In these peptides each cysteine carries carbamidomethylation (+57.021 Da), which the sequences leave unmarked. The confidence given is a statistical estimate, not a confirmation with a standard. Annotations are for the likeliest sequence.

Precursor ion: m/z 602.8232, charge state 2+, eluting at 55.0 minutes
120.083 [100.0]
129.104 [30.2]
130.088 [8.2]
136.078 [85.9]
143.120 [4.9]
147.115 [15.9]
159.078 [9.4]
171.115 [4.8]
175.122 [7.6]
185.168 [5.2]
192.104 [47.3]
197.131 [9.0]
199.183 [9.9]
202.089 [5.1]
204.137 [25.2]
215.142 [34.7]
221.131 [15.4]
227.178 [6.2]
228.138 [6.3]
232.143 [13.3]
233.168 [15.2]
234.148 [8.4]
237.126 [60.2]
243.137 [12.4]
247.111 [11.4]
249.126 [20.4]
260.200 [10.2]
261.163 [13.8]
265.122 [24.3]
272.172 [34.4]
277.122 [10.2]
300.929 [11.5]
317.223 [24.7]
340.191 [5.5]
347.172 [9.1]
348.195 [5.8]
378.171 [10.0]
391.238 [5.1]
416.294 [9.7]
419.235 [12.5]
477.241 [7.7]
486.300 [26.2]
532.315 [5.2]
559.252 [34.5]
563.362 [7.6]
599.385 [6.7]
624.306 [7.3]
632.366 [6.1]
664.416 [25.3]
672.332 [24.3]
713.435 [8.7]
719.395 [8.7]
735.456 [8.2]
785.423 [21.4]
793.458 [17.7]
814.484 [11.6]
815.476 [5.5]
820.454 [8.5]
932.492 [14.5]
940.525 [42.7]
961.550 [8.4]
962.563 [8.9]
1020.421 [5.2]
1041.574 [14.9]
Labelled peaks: 147.115 -> y(1)+, 204.137 -> y(2)+, 317.223 -> y(3)+, 416.294 -> y(4)+, 563.362 -> y(5)+, 664.416 -> y(6)+, 793.458 -> y(7)+, 940.525 -> y(8)+, 1041.574 -> y(9)+, 265.122 -> b(2)+, 129.104 -> y(1)-H2O+, 130.088 -> y(1)-NH3+, 247.111 -> b(2)-H2O+, 237.126 -> a(2)+, 143.120 -> int(IG-CO), 171.115 -> int(IG), 221.131 -> int(TF-CO), 249.126 -> int(TF), 277.122 -> int(FE), 348.195 -> int(TFV), 378.171 -> int(TFE), 477.241 -> int(ETFV), 120.083 -> immonium F, 136.078 -> immonium Y
Peptide: YTFETFVIGK
Reliability: secure, 99%
Elemental formula: C59H85N11O16
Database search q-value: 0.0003
Precursor neutral mass: 1203.632 Da

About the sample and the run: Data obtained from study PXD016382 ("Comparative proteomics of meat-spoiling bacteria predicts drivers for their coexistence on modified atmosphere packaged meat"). The sample: material: bacterial cells; medium: meat simulation medium; time: exponential growth phase. The protease used was trypsin. MS2 spectra: HCD, acquired on Q Exactive HF-X.